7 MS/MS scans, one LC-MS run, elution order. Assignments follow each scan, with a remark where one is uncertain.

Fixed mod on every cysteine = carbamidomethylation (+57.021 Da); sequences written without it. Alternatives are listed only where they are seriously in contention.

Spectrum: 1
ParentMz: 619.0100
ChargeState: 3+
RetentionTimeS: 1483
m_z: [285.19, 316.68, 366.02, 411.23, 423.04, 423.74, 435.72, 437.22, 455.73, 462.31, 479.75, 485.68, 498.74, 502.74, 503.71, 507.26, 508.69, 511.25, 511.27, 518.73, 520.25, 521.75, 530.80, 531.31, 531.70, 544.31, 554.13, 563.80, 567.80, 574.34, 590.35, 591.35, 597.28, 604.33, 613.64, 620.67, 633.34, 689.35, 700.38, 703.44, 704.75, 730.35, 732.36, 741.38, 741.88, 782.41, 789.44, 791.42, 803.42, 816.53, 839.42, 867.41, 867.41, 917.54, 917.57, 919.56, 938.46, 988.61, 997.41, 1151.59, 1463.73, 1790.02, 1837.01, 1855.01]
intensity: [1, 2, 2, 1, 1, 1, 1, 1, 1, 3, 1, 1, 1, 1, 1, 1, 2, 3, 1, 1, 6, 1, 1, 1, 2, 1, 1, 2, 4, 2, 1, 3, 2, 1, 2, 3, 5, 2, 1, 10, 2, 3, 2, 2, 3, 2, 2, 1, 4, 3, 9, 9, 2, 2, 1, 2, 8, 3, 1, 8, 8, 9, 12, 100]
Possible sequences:
#1 TIRPM[Oxidation]DHATILESVKK, probable
PTMs: oxidation on M5
Calculated monoisotopic mass: 1854.0033 Da
Backbone bonds with an ion: 7 of 15
Stretches of unproven order: T1-D6, E12-S13, V14-K16
Annotated peaks:
511.25  b9-H2O^2+
520.25  b9^2+
567.80  b10-H2O^2+
590.35  y5
633.34  b11^2+
689.35  b12-NH3^2+
703.44  y6
730.35  b6
732.36  b13-H2O^2+
741.38  b13^2+
741.88  b13^2+ isotope
782.41  b14-NH3^2+
803.42  b7-CH4SO
816.53  y7
839.42  a7
867.41  b7
917.57  y8
938.46  b8
988.61  y9
1463.73  b13-H2O
1855.01  p

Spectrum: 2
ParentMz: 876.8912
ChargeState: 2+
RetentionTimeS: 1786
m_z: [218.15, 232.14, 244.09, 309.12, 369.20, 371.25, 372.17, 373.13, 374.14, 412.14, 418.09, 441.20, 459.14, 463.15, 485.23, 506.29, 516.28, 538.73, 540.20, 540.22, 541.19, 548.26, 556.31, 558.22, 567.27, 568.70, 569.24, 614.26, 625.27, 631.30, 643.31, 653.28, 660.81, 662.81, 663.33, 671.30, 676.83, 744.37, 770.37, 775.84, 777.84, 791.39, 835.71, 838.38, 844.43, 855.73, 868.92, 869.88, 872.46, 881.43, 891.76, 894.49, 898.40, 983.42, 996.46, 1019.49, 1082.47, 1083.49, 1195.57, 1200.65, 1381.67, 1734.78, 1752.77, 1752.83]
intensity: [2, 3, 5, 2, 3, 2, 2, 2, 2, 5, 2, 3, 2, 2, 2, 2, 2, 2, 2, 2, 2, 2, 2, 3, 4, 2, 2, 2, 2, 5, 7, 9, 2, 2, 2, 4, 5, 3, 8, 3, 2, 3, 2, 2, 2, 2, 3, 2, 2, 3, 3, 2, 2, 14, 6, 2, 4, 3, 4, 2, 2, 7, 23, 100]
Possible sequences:
#1 GEGEGQIVSEDM[Oxidation]TWAK, probable
PTMs: oxidation on M12
Calculated monoisotopic mass: 1751.7672 Da
Backbone bonds with an ion: 6 of 15
Stretches of unproven order: G1-G3, G5-Q6, S9-W14, A15-K16
Annotated peaks:
218.15  y2
244.09  b3
373.13  b4
412.14  b5-H2O
540.20  b6-H2O
541.19  b6-NH3
558.22  b6
643.31  a7
653.28  b7-H2O
671.30  b7
770.37  b8
983.42  y8
1082.47  y9
1195.57  y10
1752.77  p

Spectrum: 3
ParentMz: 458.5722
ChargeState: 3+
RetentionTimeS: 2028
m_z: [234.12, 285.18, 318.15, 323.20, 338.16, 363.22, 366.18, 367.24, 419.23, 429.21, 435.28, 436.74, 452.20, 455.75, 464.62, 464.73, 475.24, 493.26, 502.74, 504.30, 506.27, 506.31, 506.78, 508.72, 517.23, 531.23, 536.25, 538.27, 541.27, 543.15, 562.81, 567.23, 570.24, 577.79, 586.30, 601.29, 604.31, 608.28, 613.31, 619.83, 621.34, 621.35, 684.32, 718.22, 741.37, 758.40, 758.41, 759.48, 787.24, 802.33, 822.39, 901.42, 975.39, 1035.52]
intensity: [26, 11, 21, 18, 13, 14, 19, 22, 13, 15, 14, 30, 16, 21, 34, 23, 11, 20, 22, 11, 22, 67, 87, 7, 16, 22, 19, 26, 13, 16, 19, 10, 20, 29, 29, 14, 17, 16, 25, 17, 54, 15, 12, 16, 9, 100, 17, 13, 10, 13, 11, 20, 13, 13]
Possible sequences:
#1 GQIGM[Oxidation]LHDALFR, probable
PTMs: oxidation on M5
Calculated monoisotopic mass: 1372.6922 Da
Backbone bonds with an ion: 4 of 11
Stretches of unproven order: G1-I3, G4-L6, A9-R12
Annotated peaks:
318.15  int. IGM[Oxidation]
366.18  int. LHD
506.27  y9-CH4SO^2+
506.31  y4
538.27  y9^2+
586.30  y10-NH3^2+
604.31  y5-NH3
621.34  y5
741.37  y6-NH3
758.40  y6

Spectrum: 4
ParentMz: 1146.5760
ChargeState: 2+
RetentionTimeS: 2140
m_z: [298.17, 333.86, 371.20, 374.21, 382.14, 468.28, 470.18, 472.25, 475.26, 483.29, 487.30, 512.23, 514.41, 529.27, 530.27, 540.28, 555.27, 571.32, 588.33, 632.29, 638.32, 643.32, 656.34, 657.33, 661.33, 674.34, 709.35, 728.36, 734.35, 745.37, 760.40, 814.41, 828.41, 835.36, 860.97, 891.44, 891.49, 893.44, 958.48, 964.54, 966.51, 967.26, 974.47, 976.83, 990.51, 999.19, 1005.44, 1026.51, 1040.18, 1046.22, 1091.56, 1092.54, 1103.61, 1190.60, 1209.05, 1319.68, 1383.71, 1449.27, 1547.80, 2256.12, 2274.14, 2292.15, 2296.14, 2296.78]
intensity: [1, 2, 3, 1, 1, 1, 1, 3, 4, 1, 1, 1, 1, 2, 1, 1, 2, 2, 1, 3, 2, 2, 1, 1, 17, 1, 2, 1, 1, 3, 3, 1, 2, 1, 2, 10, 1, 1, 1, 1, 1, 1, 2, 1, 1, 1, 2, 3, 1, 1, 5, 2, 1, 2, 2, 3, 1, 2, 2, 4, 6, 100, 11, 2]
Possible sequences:
#1 LQETTTATQQVTVMVGETAQR, confident
PTMs: none
Calculated monoisotopic mass: 2291.1427 Da
Backbone bonds with an ion: 13 of 20
Stretches of unproven order: L1-E3, T8-Q9, G16-E17, A19-R21
Annotated peaks:
371.20  b3
374.21  y3
472.25  b4
475.26  y4
555.27  b5-H2O
643.32  y6-H2O
661.33  y6
674.34  b6
728.36  b7-NH3
745.37  b7
760.40  y7
828.41  b8-H2O
891.44  y8
974.47  b9
990.51  y9
1091.56  y10
1190.60  y11
1383.71  b13-H2O
1547.80  y14
2292.15  p

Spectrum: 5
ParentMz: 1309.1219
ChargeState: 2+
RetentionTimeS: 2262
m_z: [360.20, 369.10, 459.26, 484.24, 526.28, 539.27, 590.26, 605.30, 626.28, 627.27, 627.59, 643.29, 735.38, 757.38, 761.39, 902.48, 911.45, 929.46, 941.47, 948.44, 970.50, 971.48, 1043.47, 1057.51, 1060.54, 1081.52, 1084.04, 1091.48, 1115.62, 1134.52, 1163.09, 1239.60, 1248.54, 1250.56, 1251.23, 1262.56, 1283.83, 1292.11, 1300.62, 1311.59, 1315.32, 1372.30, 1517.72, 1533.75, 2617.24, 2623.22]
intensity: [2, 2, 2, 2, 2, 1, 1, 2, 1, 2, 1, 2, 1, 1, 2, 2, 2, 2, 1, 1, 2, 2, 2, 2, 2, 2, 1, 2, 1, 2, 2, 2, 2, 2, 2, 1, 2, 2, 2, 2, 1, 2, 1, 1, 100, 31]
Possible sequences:
#1 SALADNAIDVSQAIGEDGEGGSISGAGR, possible
Annotated peaks:
360.20  y4
626.28  b7-NH3
761.39  y9
929.46  y11-H2O
1057.51  b11
1239.60  b13-NH3
1248.54  y14
1300.62  p-NH3^2+
2617.24  p

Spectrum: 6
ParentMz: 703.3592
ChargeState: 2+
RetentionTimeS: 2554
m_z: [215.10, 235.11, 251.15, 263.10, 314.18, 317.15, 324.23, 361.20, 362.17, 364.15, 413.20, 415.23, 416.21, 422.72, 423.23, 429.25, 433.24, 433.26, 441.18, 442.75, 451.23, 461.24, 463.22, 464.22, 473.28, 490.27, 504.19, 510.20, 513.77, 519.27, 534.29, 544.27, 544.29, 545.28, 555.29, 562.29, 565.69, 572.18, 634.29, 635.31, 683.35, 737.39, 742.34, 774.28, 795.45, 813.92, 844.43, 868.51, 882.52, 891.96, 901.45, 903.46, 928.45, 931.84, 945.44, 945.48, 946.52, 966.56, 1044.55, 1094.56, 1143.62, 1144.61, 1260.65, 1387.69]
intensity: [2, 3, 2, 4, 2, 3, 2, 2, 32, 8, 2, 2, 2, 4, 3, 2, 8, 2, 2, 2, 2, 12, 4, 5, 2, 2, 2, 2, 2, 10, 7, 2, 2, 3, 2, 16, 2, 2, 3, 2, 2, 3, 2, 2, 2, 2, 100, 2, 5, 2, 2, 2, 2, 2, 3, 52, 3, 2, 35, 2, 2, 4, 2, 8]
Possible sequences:
#1 FDVVTPLDSAWR, confident
PTMs: none
Calculated monoisotopic mass: 1404.7038 Da
Backbone bonds with an ion: 7 of 11
Stretches of unproven order: F1-D2, P6-L7, S9-A10, W11-R12
Annotated peaks:
215.10  int. DV
235.11  a2
263.10  b2
361.20  y2
362.17  b3
413.20  int. PLDS
422.72  y7^2+
433.24  a4
461.24  b4
513.77  y9-H2O^2+
519.27  y4
534.29  a5
562.29  b5
634.29  y5
844.43  y7
928.45  y8-NH3
945.48  y8
1044.55  y9
1143.62  y10

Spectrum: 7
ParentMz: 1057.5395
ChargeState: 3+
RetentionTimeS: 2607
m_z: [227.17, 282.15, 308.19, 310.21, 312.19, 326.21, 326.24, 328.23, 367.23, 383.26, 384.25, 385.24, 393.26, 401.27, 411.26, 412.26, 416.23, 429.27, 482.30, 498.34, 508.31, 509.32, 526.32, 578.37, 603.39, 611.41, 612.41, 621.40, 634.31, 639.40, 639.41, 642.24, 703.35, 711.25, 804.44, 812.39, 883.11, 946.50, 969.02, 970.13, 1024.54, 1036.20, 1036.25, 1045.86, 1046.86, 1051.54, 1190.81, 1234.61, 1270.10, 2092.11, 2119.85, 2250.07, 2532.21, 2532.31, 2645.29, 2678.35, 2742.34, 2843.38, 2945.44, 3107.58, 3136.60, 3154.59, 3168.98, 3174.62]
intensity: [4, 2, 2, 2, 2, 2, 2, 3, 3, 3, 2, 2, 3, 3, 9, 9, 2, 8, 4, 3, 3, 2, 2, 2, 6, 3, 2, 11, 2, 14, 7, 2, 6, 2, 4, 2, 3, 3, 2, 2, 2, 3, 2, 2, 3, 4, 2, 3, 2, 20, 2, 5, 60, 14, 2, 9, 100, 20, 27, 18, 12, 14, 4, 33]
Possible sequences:
#1 LLTTPLPGQDEDSQLFQDLDLKPM[Oxidation]GGAVR, probable
PTMs: oxidation on M24
Calculated monoisotopic mass: 3169.5965 Da
Backbone bonds with an ion: 8 of 28
Stretches of unproven order: P7-Q9, D10-L21, P23-R29
Annotated peaks:
227.17  b2
310.21  b3-H2O
328.23  b3
411.26  b4-H2O
416.23  y8^2+
429.27  b4
508.31  b5-H2O
526.32  b5
611.41  a6
621.40  b6-H2O
639.41  b6
642.24  int. PGQDED
703.35  y7
1036.20  p-CH4SO^3+
1051.54  p-H2O^3+
1234.61  b22^2+
2250.07  y20
2532.21  y23
2645.29  y24
2678.35  y25-CH4SO
2742.34  y25
2843.38  y26

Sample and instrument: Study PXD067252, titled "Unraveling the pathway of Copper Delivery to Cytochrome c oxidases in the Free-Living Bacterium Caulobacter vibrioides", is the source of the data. Origin (species): Caulobacter vibrioides NA1000. Protease used: trypsin. Measurements were performed with timsTOF Pro as the instrument.